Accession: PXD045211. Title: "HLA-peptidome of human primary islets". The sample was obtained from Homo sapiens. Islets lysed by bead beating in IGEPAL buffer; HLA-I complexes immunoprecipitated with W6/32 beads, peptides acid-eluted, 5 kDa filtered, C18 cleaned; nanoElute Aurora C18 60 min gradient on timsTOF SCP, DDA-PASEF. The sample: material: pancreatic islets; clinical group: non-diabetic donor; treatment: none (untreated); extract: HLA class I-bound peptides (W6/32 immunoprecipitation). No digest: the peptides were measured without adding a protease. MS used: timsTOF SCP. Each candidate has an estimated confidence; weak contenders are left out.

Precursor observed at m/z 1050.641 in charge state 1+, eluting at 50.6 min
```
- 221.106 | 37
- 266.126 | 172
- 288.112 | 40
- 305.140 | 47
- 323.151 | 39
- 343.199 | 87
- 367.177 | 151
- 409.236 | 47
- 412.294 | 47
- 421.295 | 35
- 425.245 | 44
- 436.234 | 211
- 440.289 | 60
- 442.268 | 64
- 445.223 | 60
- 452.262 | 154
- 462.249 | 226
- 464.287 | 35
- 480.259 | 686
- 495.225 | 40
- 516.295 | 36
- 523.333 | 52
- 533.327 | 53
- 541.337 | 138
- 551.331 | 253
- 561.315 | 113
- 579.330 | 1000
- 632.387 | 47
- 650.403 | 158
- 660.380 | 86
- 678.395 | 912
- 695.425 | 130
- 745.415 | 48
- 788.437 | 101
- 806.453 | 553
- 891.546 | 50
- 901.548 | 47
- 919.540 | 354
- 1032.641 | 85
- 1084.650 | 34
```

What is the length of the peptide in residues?
9 residues in total.

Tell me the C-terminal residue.
The residue is leucine or isoleucine (L/I).

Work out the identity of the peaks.
b2 +HQ: 266.126
b3 +T: 367.177
b4 +I: 480.259
b5 +V: 579.330
b6 +V: 678.395
b7 +Q: 806.453
b8 +L: 919.540
b4-H2O: 462.249
b5-H2O: 561.315
b6-H2O: 660.380
b7-H2O: 788.437
a4: 452.262
a5: 551.331
a6: 650.403
a8: 891.546
internal QTI: 343.199
internal IVVQ: 440.289
internal QTIV: 442.268

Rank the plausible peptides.
HQTIVVQLL
Assignment confidence: very strong